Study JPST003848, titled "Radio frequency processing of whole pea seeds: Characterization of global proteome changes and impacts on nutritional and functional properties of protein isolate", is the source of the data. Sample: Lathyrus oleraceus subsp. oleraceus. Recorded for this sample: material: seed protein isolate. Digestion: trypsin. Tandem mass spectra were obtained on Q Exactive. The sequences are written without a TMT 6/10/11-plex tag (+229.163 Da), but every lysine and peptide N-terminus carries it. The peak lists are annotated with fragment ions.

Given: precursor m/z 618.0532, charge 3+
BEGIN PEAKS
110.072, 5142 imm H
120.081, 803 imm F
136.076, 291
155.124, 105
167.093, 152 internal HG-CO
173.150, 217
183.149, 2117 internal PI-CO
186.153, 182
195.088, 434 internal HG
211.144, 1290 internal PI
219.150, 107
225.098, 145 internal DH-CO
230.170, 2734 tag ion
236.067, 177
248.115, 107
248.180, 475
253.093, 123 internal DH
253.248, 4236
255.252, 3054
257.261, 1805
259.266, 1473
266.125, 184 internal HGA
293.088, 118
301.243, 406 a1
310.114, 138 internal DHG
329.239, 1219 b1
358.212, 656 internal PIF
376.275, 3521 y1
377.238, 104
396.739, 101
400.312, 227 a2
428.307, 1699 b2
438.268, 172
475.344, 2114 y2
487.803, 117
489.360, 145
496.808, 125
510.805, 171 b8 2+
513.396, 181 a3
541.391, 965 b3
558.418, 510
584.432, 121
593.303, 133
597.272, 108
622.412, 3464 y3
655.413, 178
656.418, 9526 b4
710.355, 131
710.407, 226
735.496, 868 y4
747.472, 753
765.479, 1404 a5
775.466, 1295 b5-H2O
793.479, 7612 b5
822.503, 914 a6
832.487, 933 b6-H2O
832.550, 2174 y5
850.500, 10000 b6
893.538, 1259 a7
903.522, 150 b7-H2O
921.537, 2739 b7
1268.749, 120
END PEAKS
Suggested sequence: VVIDHGAVPIFVK
Confidence in the match: firm, 99%
Lower-ranked matches: -
Formula: C83[13C]8H148N18[15N]2O20
Monoisotopic mass: 1851.1388 Da
Precursor error: -0.5 ppm
Neutral mass: 1851.138 Da
Residues whose order the peaks leave open: none